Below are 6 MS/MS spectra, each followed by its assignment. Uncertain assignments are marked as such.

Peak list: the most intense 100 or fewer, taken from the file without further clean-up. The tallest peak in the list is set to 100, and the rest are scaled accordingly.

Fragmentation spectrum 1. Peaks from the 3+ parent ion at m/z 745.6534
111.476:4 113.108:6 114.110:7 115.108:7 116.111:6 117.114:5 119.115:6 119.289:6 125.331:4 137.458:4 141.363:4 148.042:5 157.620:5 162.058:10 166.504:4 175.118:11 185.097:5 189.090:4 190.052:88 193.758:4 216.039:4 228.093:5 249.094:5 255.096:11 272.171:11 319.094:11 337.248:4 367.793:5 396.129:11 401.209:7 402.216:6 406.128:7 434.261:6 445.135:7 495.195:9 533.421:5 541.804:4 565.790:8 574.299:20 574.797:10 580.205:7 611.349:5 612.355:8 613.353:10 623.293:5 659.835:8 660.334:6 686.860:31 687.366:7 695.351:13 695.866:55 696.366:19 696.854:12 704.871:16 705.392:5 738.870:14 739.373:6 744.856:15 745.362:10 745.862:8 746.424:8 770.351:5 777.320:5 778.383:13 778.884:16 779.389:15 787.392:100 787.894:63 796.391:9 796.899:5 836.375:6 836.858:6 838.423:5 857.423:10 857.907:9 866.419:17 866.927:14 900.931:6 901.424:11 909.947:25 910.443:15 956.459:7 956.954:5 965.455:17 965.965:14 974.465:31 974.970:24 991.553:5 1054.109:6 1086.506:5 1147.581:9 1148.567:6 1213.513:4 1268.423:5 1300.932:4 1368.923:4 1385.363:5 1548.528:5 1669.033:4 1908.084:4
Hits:
1. [+42.0106]-M[+15.9949]ESGTPSAGNPSESS[+79.9663]HIRPR (confidence 35%)
2. [+42.0106]-M[+15.9949]ESGTPSAGNPSES[+79.9663]SHIRPR (confidence 30%)
3. [+42.0106]-M[+15.9949]ESGTPSAGNPS[+79.9663]ESSHIRPR (confidence 30%)
The fragments leave the site open.
Fragment ions for the first candidate: y1 at 175.118, y2 at 272.171, y10(2+) at 623.293, y15(2+) at 836.375, b1 at 190.052, b2 at 319.094, b3 at 406.128, y10-H3PO4 at 1147.581, y10-H3PO4(2+) at 574.299, y12-H3PO4(2+) at 659.835, y13-H3PO4(2+) at 695.351, y14-H3PO4(2+) at 738.870, y15-H3PO4(2+) at 787.392, y17-H3PO4(2+) at 866.419, y18-H3PO4(2+) at 909.947, y19-H3PO4(2+) at 974.465, b2-CH4SO at 255.096, b4-H2O at 445.135, a1 at 162.058, reporter ion at 113.108, reporter ion at 114.110, reporter ion at 115.108, reporter ion at 116.111, reporter ion at 117.114, reporter ion at 119.115, y10-H3PO4(2+) M+1 at 574.797, y12-H3PO4(2+) M+1 at 660.334, y14-H3PO4(2+) M+1 at 739.373, y15-H3PO4(2+) M+1 at 787.894, y17-H3PO4(2+) M+1 at 866.927, y18-H3PO4(2+) M+1 at 910.443, y19-H3PO4(2+) M+1 at 974.970

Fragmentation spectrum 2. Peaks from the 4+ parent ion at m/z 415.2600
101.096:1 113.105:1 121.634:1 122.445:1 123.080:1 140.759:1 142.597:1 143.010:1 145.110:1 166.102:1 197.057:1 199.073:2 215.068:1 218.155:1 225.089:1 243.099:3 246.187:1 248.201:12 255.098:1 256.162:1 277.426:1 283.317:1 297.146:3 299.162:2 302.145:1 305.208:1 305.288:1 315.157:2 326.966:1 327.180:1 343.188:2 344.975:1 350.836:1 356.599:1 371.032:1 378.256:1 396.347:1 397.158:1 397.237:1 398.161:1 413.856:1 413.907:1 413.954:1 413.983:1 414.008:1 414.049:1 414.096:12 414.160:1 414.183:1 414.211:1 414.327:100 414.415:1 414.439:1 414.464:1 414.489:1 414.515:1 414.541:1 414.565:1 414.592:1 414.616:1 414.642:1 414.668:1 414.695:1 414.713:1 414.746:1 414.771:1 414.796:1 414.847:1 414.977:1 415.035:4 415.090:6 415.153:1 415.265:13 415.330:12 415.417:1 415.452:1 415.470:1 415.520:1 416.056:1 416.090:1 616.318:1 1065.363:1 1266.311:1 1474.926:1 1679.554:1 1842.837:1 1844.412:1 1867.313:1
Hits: no peptide assigned

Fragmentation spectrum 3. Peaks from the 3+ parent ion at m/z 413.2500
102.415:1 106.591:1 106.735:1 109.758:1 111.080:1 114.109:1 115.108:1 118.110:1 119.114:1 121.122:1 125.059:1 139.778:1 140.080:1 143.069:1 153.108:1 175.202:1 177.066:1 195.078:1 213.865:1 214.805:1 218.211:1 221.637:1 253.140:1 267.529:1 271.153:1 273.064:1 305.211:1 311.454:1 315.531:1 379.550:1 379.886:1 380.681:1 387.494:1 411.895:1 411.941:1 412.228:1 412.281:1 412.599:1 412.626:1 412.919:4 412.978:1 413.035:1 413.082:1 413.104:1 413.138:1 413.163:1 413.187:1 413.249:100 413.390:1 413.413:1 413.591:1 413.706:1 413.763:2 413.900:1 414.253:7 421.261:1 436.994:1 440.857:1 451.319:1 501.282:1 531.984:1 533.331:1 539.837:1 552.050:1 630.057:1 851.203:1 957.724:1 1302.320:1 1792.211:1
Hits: no peptide assigned

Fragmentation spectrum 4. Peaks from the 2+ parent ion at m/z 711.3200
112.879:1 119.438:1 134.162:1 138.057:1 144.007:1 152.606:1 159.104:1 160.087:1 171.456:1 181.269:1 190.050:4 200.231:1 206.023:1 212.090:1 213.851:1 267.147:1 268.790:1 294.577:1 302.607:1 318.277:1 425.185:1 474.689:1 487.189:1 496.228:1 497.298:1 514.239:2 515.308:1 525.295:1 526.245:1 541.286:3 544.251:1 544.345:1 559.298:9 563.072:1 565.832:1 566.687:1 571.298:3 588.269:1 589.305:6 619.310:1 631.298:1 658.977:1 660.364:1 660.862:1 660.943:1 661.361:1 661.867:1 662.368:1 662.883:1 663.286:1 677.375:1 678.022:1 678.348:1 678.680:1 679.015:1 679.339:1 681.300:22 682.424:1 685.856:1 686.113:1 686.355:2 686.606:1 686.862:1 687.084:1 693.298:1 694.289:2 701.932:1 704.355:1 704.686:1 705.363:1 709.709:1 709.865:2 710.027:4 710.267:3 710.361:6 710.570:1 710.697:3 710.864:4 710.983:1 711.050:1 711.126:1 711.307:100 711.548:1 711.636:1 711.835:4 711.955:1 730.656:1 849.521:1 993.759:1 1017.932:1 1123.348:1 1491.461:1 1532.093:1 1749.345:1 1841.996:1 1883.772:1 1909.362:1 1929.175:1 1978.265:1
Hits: unknown

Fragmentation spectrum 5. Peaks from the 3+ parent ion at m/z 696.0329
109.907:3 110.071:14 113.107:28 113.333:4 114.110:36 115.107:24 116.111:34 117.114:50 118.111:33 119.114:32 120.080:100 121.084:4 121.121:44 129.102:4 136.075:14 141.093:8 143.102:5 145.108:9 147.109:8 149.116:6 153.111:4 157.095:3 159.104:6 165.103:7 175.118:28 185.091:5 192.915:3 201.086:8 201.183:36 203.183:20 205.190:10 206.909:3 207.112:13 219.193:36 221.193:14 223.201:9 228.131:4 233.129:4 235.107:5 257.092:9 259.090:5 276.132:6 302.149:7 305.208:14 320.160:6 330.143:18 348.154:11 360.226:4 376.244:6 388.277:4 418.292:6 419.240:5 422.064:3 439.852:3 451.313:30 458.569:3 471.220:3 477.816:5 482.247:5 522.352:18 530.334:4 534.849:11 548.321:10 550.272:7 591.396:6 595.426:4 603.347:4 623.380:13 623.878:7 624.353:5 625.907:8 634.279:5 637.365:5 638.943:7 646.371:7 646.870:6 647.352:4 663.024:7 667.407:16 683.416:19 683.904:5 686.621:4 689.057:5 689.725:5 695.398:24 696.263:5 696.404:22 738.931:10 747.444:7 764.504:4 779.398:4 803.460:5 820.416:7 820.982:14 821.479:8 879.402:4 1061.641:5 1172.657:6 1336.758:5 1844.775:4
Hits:
1. [+42.0106]-ASFFQDS[+79.9663]LNK[+304.2054]AK[+304.2054] (confidence 98%)
Fragment ions: y1 at 451.313, y2 at 522.352, y4(2+) at 534.849, y5(2+) at 591.396, b2 at 201.086, b3 at 348.154, y6-H3PO4(2+) at 625.907, y7-H3PO4(2+) at 683.416, y8-H3PO4(2+) at 747.444, y9-H3PO4(2+) at 820.982, b3-H2O at 330.143, a3 at 320.160, reporter ion at 113.107, reporter ion at 114.110, reporter ion at 115.107, reporter ion at 116.111, reporter ion at 117.114, reporter ion at 118.111, reporter ion at 119.114, reporter ion at 121.121, y9-H3PO4(2+) M+1 at 821.479

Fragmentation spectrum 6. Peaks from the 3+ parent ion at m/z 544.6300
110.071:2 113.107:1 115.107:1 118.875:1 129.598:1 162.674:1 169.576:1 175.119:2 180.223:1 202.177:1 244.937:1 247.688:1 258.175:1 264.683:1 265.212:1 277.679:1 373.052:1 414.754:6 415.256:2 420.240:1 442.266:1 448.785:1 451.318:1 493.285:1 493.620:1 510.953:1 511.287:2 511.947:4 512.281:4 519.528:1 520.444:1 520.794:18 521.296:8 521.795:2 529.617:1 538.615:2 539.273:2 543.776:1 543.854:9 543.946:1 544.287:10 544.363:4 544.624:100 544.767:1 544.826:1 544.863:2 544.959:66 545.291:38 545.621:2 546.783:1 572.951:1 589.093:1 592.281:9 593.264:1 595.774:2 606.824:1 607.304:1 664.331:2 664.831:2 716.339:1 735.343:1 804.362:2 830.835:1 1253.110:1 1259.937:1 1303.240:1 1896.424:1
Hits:
1. [+304.2054]-DGDPDLAEAIRR (confidence 60%)
Fragment ions: y1 at 175.119, y4(2+) at 258.175, y7(2+) at 414.754, y9(2+) at 520.794, y11(2+) at 606.824, b1 at 420.240, b3 at 592.281, b5 at 804.362, p-H2O(3+) at 538.615, p(3+) at 544.624, reporter ion at 113.107, reporter ion at 115.107, y7(2+) M+1 at 415.256, y9(2+) M+1 at 521.296, y9(2+) M+2 at 521.795

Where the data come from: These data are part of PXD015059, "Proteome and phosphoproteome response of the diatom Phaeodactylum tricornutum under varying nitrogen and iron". Sample species: Phaeodactylum tricornutum. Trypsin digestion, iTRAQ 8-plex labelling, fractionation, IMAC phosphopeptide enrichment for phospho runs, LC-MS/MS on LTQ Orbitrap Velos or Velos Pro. Digestion protease: trypsin. The instrument in this experiment was LTQ Orbitrap Velos.